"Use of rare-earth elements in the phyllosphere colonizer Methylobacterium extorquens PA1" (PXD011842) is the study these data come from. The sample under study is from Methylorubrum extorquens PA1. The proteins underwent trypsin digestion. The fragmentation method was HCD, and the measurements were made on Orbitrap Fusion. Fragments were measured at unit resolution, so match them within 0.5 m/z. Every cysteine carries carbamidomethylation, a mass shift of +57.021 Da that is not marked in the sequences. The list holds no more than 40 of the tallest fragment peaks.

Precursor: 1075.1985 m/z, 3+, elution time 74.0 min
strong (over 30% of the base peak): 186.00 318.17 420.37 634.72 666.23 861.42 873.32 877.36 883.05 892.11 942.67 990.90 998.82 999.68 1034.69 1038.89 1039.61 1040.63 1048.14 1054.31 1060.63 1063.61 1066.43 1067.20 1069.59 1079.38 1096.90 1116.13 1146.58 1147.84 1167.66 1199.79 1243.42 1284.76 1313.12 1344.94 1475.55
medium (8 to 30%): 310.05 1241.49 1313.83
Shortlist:
1. GGDELNRPRPGLNYGWPVVTYGIEYSGEK, good, 90%
Mods: none
Calculated mass: 3222.5734 Da
Error: +0.1 ppm
Bond coverage: 6 of 28
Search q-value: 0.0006
Neutral mass: 3222.574 Da
Marked peaks: 420.37 [y4+]; 892.11 [b16++]; 1039.61 [b19++]; 1066.43 [y19++]; 1069.59 [parent-H2O+++]; 1146.58 [y10+]; 1241.49 [y22++]; 1344.94 [y12+]